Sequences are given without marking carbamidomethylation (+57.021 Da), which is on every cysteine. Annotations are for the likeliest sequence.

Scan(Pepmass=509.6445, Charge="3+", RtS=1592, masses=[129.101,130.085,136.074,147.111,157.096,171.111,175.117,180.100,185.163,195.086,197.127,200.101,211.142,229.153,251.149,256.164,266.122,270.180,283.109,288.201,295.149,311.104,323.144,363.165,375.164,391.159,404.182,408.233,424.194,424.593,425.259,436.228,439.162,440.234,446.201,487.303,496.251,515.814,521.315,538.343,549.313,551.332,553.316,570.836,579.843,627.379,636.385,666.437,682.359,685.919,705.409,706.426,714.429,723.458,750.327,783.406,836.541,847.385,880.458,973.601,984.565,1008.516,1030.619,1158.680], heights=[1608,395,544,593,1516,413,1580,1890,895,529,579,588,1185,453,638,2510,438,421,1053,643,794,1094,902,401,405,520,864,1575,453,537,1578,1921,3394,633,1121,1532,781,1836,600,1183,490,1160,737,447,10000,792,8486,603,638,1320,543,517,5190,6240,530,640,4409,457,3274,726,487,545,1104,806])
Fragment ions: 175.117 [y1] | 288.201 [y2] | 425.259 [y3] | 538.343 [y4] | 666.437 [y5] | 723.458 [y6] | 836.541 [y7] | 973.601 [y8] | 487.303 [y8^2] | 1030.619 [y9] | 515.814 [y9^2] | 551.332 [y10^2] | 1158.680 [y11] | 579.843 [y11^2] | 636.385 [y12^2] | 424.593 [y12^3] | 685.919 [y13^2] | 714.429 [y14^2] | 157.096 [b2] | 256.164 [b3] | 408.233 [y3-17] | 521.315 [y4-17] | 706.426 [y6-17] | 129.101 [a2] | 171.111 [internal-LG] | 195.086 [internal-GH] | 251.149 [internal-HL] | 266.122 [internal-AGH] | 270.180 [internal-GVL] | 323.144 [internal-GAGH]
ID: VGVLGAGHLGKIHLR
P(correct): 0.99
Monoisotopic mass: 1525.9205 Da
Bond coverage: 14 of 14
Taxon: Flavobacterium johnsoniae

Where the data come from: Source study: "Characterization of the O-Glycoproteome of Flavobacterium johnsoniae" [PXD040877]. Organism of origin: Flavobacterium johnsoniae UW101. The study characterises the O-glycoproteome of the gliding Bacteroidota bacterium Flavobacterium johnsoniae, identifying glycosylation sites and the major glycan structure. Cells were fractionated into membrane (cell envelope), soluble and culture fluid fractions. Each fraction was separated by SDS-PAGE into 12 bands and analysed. Recorded for this sample: strain: UW101; material: soluble fraction; extract: SDS-PAGE gel bands, trypsin digest. Protease used: trypsin. The experiment used Orbitrap Fusion Lumos as its mass spectrometer.